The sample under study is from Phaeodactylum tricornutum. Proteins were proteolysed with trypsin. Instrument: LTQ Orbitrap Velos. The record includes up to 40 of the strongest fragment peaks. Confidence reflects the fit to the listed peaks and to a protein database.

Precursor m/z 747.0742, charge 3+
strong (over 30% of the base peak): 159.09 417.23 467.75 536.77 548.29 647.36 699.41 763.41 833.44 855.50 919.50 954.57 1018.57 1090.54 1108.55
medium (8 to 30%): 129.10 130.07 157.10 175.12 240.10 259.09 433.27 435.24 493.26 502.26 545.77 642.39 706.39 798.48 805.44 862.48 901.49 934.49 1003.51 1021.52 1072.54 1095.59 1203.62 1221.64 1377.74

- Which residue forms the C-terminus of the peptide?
  Arginine, written R.

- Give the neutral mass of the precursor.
  2238.201 Da = 3 × (m/z − 1.00728).

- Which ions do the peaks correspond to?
  int(VG-CO) 129.10
int(VG) 157.10
immonium W 159.09
y1 175.12
y3-H2O 417.23
b1 433.27
y3 435.24
b2 548.29
y6-CH4SO 642.39
b3 647.36
y7-CH4SO 699.41
y6 706.39
y7 763.41
y8-CH4SO 798.48
b4 833.44
y9-CH4SO 855.50
y8 862.48
y9-H2O 901.49
y9 919.50
b5 934.49
y10-CH4SO 954.57
b6-H2O 1003.51
y10 1018.57
b6 1021.52
b7-H2O 1090.54
b7 1108.55
b8-H2O 1203.62
b8 1221.64
b10 1377.74

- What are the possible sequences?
  - (itraq8)-QDVWTSSIVGVGGTILM(ox)R: 99%

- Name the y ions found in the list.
  y1, y3, y6, y7, y8, y9 and y10.

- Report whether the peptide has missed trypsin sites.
  No missed cleavages.

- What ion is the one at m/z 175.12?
  At m/z 175.12: y1, corresponding to the last residue (R), charge 1+.